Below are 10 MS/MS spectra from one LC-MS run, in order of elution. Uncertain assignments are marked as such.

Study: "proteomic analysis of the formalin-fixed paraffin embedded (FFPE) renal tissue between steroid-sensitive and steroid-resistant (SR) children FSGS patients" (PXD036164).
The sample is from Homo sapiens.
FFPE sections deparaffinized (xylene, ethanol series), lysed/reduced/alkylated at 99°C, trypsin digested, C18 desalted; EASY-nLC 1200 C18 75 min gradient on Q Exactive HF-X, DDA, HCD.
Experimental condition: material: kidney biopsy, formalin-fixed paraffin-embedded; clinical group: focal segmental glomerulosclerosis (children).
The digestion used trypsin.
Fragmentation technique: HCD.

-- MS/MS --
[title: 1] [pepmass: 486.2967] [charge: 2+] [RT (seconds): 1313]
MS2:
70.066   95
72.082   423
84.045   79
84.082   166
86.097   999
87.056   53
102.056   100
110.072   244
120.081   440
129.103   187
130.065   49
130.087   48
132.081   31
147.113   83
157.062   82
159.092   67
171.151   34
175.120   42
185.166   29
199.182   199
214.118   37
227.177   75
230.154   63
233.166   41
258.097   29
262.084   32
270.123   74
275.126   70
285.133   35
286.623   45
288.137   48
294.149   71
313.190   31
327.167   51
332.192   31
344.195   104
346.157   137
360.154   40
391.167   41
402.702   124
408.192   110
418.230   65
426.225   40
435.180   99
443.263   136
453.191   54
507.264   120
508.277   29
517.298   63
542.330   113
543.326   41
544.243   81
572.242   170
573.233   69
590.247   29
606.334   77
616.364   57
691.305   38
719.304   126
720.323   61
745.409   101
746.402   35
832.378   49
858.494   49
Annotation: {"147.113": "y1 +K", "418.230": "y3 +K[Formyl]D", "517.298": "y4 +V", "616.364": "y5 +V", "745.409": "y6 +E", "858.494": "y7 +L", "227.177": "b2 +IL", "129.103": "y1-H2O", "130.087": "y1-NH3", "199.182": "a2", "72.082": "Imm-V", "84.045": "Imm-E-H2O", "84.082": "Imm-K-NH3", "86.097": "Imm-L/I", "102.056": "Imm-E"}
ID: ILEVVK[Formyl]DK (likely)

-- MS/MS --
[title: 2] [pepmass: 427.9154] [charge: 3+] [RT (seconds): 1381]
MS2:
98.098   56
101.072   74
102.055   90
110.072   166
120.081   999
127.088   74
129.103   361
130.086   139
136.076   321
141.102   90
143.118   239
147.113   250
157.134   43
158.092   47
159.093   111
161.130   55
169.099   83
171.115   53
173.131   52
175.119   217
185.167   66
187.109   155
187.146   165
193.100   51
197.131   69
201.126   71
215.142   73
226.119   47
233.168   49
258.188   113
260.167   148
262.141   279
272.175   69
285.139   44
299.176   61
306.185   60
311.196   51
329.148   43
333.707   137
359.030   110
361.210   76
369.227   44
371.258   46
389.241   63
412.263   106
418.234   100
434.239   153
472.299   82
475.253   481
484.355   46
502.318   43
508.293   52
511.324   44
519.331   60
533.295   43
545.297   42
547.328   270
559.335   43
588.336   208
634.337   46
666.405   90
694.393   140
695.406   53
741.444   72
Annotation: {"147.113": "y1 +K", "262.141": "y2 +D", "361.210": "y3 +V", "418.234": "y4 +G", "475.253": "y5 +G", "588.336": "y6 +L", "306.185": "b2 +YK[Methyl]", "434.239": "b3 +Q", "547.328": "b4 +I", "694.393": "b5 +F", "129.103": "y1-H2O", "130.086": "y1-NH3", "519.331": "a4", "666.405": "a5", "143.118": "int(LG-CO)", "171.115": "int(LG)", "329.148": "int(GGVD)", "101.072": "Imm-Q", "120.081": "Imm-F", "136.076": "Imm-Y"}
ID: YK[Methyl]QIFLGGVDK (very likely)
Mass error: +9.0 ppm | Cleavages seen: 9 of 10 | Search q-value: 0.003

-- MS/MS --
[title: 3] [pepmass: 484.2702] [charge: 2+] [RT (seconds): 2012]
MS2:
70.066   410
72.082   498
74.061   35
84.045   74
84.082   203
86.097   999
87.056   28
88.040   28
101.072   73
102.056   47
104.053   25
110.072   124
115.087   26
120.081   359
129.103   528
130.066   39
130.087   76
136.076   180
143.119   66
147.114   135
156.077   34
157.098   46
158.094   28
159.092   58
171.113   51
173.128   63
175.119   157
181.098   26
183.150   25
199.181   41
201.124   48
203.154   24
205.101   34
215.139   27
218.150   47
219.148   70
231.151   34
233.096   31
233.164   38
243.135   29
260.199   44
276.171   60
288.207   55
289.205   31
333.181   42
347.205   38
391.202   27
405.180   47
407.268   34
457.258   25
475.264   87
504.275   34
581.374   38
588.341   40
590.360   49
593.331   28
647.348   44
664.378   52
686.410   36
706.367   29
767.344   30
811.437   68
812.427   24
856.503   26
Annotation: {"147.114": "y1 +K", "260.199": "y2 +I", "407.268": "y3 +F", "664.378": "y5 +QE", "811.437": "y6 +F", "157.098": "b1 +[Carbamidomethyl]-V", "130.087": "y1-NH3", "647.348": "y5-NH3", "129.103": "a1", "276.171": "a2", "475.264": "parent-H2O^2+", "405.180": "int(FQE)", "72.082": "Imm-V", "84.045": "Imm-E-H2O", "84.082": "Imm-K-NH3", "86.097": "Imm-L/I", "101.072": "Imm-Q", "102.056": "Imm-E", "120.081": "Imm-F"}
ID: [Carbamidomethyl]-VFQEFIK (likely)

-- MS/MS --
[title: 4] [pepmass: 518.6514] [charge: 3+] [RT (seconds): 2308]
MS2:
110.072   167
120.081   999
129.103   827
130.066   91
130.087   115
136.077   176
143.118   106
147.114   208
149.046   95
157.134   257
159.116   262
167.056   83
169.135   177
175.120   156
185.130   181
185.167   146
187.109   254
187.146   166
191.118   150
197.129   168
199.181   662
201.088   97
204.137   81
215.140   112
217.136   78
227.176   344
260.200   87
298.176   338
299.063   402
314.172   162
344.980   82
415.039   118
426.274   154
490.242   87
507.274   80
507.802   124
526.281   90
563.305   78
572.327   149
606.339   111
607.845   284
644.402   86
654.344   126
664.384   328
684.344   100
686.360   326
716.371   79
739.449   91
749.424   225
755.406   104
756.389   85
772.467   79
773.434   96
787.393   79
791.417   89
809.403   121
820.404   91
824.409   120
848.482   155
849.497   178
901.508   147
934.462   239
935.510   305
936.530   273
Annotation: {"147.114": "y1 +K", "204.137": "y2 +G", "644.402": "y6", "772.467": "y7 +Q", "901.508": "y8 +E", "507.802": "y9^2+ +L", "572.327": "y10^2+ +E", "607.845": "y11^2+ +A", "664.384": "y12^2+ +L", "227.176": "b2 +IL", "129.103": "y1-H2O", "130.087": "y1-NH3", "187.109": "y2-NH3", "199.181": "a2", "314.172": "int(LAE)"}
ID: ILLAELEQLK[Methyl]GQGK (very likely)
Mass error: +8.7 ppm | Cleavages seen: 9 of 13 | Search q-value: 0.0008 | Species: Homo sapiens

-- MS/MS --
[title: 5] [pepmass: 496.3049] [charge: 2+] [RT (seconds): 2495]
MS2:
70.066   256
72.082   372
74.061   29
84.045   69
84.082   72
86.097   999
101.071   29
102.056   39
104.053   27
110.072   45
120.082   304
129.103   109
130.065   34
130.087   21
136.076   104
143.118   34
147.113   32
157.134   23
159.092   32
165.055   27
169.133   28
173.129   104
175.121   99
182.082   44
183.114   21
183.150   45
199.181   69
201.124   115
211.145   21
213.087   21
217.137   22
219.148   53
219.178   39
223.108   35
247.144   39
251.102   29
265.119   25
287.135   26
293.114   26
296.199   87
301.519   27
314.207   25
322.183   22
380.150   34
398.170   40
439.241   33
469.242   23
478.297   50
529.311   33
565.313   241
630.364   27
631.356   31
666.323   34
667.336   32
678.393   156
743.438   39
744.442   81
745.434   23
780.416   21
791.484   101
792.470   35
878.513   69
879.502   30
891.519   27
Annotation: -
ID: not identified

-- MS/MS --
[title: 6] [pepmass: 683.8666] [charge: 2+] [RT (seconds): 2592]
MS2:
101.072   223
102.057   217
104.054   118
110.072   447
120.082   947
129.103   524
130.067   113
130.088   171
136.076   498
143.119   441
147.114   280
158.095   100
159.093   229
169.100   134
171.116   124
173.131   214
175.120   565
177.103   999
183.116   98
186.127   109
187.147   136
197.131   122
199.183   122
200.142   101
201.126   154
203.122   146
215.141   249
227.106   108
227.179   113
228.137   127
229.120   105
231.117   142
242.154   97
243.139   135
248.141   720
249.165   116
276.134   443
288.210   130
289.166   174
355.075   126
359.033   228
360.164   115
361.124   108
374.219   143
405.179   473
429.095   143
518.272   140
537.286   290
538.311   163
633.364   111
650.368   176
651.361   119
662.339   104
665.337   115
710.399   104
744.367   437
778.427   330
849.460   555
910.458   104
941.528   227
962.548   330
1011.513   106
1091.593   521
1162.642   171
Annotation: {"175.120": "y1 +R", "374.219": "y3 +AQ", "537.286": "y4 +Y", "650.368": "y5 +I", "778.427": "y6 +Q", "849.460": "y7 +A", "962.548": "y8 +L", "1091.593": "y9 +E", "1162.642": "y10 +A", "276.134": "b2 +[Carbamidomethyl]-FA", "405.179": "b3 +E", "518.272": "b4 +L", "158.095": "y1-NH3", "177.103": "a1", "248.141": "a2", "242.154": "int(QI)", "101.072": "Imm-Q", "102.057": "Imm-E", "120.082": "Imm-F", "136.076": "Imm-Y"}
ID: [Carbamidomethyl]-FAELAQIYAQR (very likely)
Mass error: +10.6 ppm | Cleavages seen: 9 of 10 | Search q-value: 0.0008 | Species: Homo sapiens

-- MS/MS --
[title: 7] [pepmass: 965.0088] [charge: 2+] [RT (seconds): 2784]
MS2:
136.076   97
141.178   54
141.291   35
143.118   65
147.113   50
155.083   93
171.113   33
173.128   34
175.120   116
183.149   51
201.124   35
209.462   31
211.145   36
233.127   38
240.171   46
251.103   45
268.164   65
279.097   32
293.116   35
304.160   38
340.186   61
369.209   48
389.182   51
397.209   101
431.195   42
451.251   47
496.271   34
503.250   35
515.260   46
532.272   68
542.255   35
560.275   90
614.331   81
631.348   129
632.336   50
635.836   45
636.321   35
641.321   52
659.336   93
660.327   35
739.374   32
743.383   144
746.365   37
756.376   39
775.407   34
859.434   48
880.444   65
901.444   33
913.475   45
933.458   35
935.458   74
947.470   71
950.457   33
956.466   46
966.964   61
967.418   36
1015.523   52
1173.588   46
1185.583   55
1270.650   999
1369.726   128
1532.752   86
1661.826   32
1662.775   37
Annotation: {"175.120": "y1 +R", "304.160": "y2 +E", "532.272": "y4 +VE", "631.348": "y5 +V", "1015.523": "y8 +K[Formyl]VE", "1173.588": "y10 +SA", "1270.650": "y11 +P", "635.836": "y11^2+", "1369.726": "y12 +V", "1661.826": "y14 +EY", "155.083": "b2 +GP", "268.164": "b3 +L", "397.209": "b4 +E", "560.275": "b5 +Y", "659.336": "b6 +V", "542.255": "b5-H2O", "641.321": "b6-H2O", "240.171": "a3", "369.209": "a4", "183.149": "int(PL-CO)", "211.145": "int(PL)", "340.186": "int(PLE)", "503.250": "int(PLEY)", "136.076": "Imm-Y"}
ID: GPLEYVPSAK[Formyl]VEVVEER (very likely)
Mass error: +7.2 ppm | Cleavages seen: 11 of 16 | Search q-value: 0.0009 | Species: Homo sapiens

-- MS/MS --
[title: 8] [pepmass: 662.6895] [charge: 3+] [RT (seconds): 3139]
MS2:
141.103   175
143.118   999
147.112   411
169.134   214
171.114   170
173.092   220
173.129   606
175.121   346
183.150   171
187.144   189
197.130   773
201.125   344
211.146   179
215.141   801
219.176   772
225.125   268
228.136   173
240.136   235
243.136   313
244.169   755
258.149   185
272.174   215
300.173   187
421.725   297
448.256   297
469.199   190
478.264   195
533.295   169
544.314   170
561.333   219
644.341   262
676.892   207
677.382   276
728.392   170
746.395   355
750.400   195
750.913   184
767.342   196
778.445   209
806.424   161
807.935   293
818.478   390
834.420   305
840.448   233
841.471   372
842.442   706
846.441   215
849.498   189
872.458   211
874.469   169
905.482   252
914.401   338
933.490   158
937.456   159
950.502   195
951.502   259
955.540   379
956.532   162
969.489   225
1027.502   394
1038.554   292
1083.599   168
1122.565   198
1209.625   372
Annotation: {"147.112": "y1 +K", "244.169": "y2 +P", "448.256": "y4 +GF", "561.333": "y5 +L", "818.478": "y8 +GSI", "955.540": "y9 +H", "478.264": "y9^2+", "1083.599": "y10 +Q", "676.892": "y12^2+ +K[Formyl]L", "807.935": "y14^2+ +DF", "872.458": "y15^2+ +E", "243.136": "b2 +EL", "544.314": "y5-NH3", "533.295": "y10-H2O^2+", "225.125": "b2-H2O", "469.199": "b4-H2O", "215.141": "a2"}
ID: ELEDFK[Formyl]LQHGSILGFPK (very likely)
Mass error: +10.5 ppm | Cleavages seen: 10 of 16 | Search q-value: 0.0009

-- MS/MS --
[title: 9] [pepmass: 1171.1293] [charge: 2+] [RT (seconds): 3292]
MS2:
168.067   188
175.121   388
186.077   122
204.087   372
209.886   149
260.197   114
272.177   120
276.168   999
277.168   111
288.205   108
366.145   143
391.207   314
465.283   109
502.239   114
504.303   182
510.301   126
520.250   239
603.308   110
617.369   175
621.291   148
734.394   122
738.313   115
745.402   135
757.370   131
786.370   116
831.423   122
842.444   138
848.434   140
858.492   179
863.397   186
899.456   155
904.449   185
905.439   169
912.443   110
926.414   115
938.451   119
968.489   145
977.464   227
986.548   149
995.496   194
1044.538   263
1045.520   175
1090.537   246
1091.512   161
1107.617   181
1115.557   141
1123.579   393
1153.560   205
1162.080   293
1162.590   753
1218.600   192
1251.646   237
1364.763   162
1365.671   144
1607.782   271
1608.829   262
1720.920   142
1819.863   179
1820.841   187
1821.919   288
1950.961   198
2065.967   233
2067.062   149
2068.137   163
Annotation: {"175.121": "y1 +R", "276.168": "y2 +T", "617.369": "y5 +LLD", "858.492": "y7 +LQ", "986.548": "y8 +Q", "1364.763": "y11 +IQH", "1720.920": "y14 +LNE", "1044.538": "y17^2+ +HET", "391.207": "b4", "520.250": "b5 +E", "621.291": "b6 +T", "734.394": "b7 +L", "848.434": "b8 +N", "977.464": "b9 +E", "1090.537": "b10 +I", "1218.600": "b11 +Q", "502.239": "b5-H2O", "1162.590": "parent-NH3^2+"}
ID: PGVHETLNEIQHQLQLLDTR (near certain)
Mass error: +10.9 ppm | Cleavages seen: 14 of 19 | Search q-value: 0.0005 | Species: Homo sapiens

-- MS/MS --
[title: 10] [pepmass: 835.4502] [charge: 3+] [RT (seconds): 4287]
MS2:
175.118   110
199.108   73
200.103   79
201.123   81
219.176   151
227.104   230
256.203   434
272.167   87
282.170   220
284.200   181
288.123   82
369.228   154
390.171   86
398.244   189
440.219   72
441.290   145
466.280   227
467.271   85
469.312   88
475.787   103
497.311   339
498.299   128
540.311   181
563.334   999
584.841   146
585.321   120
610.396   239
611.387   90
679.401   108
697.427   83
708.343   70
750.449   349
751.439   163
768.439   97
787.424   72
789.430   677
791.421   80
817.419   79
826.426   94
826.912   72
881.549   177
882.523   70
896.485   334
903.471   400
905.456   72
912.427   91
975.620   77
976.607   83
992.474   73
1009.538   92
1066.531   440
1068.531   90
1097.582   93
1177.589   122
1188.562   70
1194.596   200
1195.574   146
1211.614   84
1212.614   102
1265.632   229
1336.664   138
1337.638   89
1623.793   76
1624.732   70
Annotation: {"175.118": "y1 +R", "369.228": "y3 +PP", "466.280": "y4 +P", "563.334": "y5 +P", "282.170": "y5^2+", "789.430": "y7 +PE", "903.471": "y8 +N", "1066.531": "y9 +Y", "1194.596": "y10 +Q", "1265.632": "y11 +A", "1336.664": "y12 +A", "1623.793": "y15 +SEA", "284.200": "b2 +[Carbamidomethyl]-IL", "398.244": "b4 +GG", "497.311": "b5 +V", "610.396": "b6 +I", "697.427": "b7 +S", "881.549": "b9 +AI", "750.449": "b8-H2O", "256.203": "a2", "469.312": "a5", "199.108": "int(PE-CO)", "200.103": "int(AQ)", "201.123": "int(IS)", "227.104": "int(PE)"}
ID: [Carbamidomethyl]-ILGGVISAISEAAAQYNPEPPPPR (likely)